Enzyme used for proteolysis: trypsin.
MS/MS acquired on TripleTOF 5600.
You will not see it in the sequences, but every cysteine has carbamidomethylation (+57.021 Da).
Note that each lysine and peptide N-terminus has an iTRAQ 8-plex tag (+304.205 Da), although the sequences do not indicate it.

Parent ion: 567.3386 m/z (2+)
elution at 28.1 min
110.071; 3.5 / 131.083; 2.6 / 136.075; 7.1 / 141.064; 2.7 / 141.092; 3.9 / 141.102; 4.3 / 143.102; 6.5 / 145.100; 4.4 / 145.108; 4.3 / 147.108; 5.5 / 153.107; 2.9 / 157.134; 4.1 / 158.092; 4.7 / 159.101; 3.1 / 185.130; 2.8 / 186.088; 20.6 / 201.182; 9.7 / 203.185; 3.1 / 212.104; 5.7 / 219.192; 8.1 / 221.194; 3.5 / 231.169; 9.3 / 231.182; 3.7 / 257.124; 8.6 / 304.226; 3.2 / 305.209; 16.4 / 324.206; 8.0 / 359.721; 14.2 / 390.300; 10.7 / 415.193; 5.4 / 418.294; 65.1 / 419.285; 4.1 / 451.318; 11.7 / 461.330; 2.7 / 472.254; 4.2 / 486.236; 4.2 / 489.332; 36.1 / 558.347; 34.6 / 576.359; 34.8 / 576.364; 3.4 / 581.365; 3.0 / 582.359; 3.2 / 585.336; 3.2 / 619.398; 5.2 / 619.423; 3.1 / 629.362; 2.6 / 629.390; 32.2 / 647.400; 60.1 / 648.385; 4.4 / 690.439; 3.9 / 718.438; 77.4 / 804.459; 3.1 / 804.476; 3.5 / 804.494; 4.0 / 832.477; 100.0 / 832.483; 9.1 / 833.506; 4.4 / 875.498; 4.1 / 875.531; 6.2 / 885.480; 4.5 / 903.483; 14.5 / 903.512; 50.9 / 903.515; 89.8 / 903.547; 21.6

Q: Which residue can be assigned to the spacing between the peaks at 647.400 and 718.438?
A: The separation is 71.038, consistent with alanine (A) at residue mass 71.037.

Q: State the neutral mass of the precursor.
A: 1132.663 Da, the result of (m/z minus 1.00728) times 2.

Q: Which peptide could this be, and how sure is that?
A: IASAANAIV
Confidence in the match: 0.99

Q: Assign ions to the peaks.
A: 231.169 y2, 418.294 b1, 489.332 b2, 576.364 b3, 647.400 b4, 718.438 b5, 832.483 b6, 903.515 b7, 629.390 b4-H2O, 390.300 a1, 690.439 a5, 158.092 internal AN-CO, 186.088 internal AN, 257.124 internal AAN, 305.209 cleaved tag

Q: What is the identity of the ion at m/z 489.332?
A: For m/z 489.332, the assignment is b2: the first 2 residues (IA), charge 1+.

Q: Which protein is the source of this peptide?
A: 60S ribosomal protein L23 (Ahy_A02g009338, A0A445CPT6), residues 133 to 141.